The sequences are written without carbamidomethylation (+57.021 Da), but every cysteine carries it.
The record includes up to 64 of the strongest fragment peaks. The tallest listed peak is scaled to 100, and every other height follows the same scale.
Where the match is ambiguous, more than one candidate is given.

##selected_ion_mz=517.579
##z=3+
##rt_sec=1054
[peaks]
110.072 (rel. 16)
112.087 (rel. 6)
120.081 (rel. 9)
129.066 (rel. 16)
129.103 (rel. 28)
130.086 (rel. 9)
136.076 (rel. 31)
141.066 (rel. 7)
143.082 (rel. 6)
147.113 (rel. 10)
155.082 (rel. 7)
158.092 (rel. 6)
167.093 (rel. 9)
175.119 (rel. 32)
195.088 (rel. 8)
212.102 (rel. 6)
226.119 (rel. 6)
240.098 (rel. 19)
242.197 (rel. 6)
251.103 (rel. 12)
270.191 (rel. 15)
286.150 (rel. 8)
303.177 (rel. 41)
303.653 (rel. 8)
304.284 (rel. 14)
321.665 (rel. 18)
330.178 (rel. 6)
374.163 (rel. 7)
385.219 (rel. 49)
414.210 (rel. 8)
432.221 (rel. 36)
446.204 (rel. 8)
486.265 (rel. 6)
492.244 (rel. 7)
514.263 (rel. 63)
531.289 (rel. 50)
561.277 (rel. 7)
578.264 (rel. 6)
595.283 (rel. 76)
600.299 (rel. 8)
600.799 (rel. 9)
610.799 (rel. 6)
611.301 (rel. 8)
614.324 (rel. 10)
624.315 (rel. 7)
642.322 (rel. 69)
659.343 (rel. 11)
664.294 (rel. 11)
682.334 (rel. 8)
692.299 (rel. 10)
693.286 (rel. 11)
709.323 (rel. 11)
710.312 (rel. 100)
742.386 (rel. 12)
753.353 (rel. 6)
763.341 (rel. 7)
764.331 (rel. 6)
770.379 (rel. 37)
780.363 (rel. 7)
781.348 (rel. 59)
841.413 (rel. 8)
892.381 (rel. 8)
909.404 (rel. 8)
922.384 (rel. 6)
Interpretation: RIDEQQAN(+0.98)YEQR (99%)
PTMs: deamidation on N8
Monoisotopic mass: 1549.7121 Da
Explained intensity: 68%
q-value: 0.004
Protein match: Microneme protein MIC10 (TGGT1_250710, A0A125YLT8)
Neutral mass: 1549.715 Da
Peak labels:
immonium R-NH3	112.09
immonium Y	136.08
y(1)-NH3	158.09
y(1)	175.12
a(2)	242.20
b(2)	270.19
y(2)-NH3	286.15
y(2)	303.18
b(5)++	321.67
b(3)	385.22
y(3)-H2O	414.21
y(3)	432.22
y(7)-H2O++	446.20
a(4)	486.27
b(4)	514.26
y(4)	595.28
a(5)	614.32
b(5)-H2O	624.32
b(5)	642.32
y(5)-H2O	692.30
y(5)-NH3	693.29
y(5)	710.31
a(6)	742.39
b(6)-NH3	753.35
y(6)-H2O	763.34
b(6)	770.38
y(6)	781.35
b(7)	841.41
y(7)-NH3	892.38
y(7)	909.40

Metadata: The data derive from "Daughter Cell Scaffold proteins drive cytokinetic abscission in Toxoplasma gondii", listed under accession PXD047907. The sample analysed here came from Toxoplasma gondii GT1. Tachyzoite lysates immunoprecipitated with anti-HA (Protein A beads); inputs urea/trypsin digested, IPs digested with iST kit (Trypsin/LysC); nanoLC C18 90 min gradient on Q Exactive HF, DDA top20 HCD. Sample details: material: tachyzoites. enzyme=trypsin.